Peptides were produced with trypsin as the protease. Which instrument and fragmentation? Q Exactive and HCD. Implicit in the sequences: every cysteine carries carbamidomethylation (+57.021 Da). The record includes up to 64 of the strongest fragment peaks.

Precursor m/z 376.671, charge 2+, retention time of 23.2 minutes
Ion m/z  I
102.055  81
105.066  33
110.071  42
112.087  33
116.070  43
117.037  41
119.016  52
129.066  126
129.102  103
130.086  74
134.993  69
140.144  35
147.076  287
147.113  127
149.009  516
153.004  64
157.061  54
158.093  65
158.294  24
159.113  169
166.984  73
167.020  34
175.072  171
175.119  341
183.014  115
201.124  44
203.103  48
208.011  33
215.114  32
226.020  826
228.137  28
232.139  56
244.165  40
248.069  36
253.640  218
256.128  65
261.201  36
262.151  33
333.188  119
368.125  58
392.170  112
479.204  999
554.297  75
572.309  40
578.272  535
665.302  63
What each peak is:
175.119: y1
232.139: y2
392.170: y3
479.204: y4
578.272: y5
665.302: y6
175.072: b2
158.093: y1-NH3
215.114: y2-NH3
157.061: b2-H2O
256.128: b3-H2O
147.076: a2
248.069: internal SC
112.087: immonium R-NH3
Interpretation: SSVSCGR
P(correct): 99%
Alternatives: none in contention
Molecular formula: C27H49N11O12S; Monoisotopic mass: 751.3283 Da; Share of listed intensity explained: 45%; Bonds covered: 6 of 6; Neutral mass: 751.327 Da; Termini: one end was not made by the enzyme